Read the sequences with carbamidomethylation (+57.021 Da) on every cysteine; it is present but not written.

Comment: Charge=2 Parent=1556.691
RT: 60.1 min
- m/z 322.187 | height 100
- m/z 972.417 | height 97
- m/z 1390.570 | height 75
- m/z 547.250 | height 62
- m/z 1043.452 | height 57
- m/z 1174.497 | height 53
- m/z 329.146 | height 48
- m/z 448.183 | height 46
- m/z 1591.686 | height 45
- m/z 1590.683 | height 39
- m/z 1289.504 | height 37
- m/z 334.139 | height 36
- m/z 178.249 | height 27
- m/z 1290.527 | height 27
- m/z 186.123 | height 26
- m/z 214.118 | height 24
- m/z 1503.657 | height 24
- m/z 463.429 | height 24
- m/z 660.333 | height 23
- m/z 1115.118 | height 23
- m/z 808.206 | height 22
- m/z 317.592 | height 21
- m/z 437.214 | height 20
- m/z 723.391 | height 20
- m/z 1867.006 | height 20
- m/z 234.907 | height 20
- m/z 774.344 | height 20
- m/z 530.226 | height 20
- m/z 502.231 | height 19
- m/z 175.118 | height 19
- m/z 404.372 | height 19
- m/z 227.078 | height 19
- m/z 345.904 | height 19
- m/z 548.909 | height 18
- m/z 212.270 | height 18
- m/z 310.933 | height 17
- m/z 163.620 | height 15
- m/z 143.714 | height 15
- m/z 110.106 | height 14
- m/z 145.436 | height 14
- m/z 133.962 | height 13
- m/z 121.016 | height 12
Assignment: NVDFALPFENNNFSLTDMAGSNNYDFR [confident]
Modifications: none; Molecular formula: C137H194N36O46S; Calculated monoisotopic mass: 3111.3669 Da; Explained intensity: 60%; Precursor neutral mass: 3111.367 Da; Stretches of unproven order: N1-V2, F4-A5, P7-F13, T16-D17, G20-Y24
Fragment matches:
175.118	y1
186.123	a2
214.118	b2
322.187	y2
329.146	b3
334.139	internal DFA
437.214	y3
530.226	b5-NH3
547.250	b5
660.333	b6
972.417	y8
1043.452	y9
1174.497	y10
1390.570	y12
1503.657	y13
1590.683	y14
1591.686	y14+i

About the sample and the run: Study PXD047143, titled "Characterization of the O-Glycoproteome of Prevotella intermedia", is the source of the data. The sample comes from Prevotella intermedia ATCC 25611 = DSM 20706. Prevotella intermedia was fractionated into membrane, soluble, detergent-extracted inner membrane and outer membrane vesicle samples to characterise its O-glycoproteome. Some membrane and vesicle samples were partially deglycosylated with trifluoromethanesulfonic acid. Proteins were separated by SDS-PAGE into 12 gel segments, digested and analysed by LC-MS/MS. Conditions of this sample: strain: ATCC 25611. Protease used: trypsin. The instrument was Orbitrap Fusion Lumos.